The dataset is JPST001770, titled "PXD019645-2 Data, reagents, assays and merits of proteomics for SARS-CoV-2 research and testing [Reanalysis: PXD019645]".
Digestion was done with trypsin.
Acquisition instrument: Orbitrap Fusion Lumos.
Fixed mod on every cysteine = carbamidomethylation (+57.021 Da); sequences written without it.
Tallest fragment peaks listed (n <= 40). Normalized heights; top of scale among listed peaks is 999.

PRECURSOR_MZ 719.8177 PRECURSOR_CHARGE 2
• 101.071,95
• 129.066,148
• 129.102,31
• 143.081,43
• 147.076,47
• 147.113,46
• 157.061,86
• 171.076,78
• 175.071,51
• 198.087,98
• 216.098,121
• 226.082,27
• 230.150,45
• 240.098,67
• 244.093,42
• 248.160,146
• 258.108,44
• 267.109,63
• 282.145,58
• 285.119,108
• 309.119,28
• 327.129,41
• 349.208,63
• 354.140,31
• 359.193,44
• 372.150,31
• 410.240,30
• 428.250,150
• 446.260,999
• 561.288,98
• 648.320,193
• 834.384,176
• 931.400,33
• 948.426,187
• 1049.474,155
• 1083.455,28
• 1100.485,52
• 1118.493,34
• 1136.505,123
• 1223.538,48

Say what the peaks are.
[(147.113, "y1 +K"), (248.160, "y2 +T"), (349.208, "y3 +T"), (446.260, "y4 +P"), (561.288, "y5 +D"), (648.320, "y6 +S"), (834.384, "y8 +DA"), (948.426, "y9 +N"), (1049.474, "y10 +T"), (1136.505, "y11 +S"), (1223.538, "y12 +S"), (129.066, "b2 +GA"), (216.098, "b3 +S"), (129.102, "y1-H2O"), (230.150, "y2-H2O"), (428.250, "y4-H2O"), (931.400, "y9-NH3"), (1118.493, "y11-H2O"), (198.087, "b3-H2O"), (285.119, "b4-H2O"), (372.150, "b5-H2O"), (101.071, "a2"), (147.076, "int SS-CO"), (157.061, "int SS-H2O"), (175.071, "int SS")]

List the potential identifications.
GASSSTNDASDPTTK
P(correct): 99%

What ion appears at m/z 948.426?
At m/z 948.426 the ion is y9, which denotes the last 9 residues (NDASDPTTK), charge 1+.

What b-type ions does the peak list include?
b2 and b3.

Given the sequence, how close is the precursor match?
Referenced to the computed m/z of 719.8182, the error is -0.8 ppm.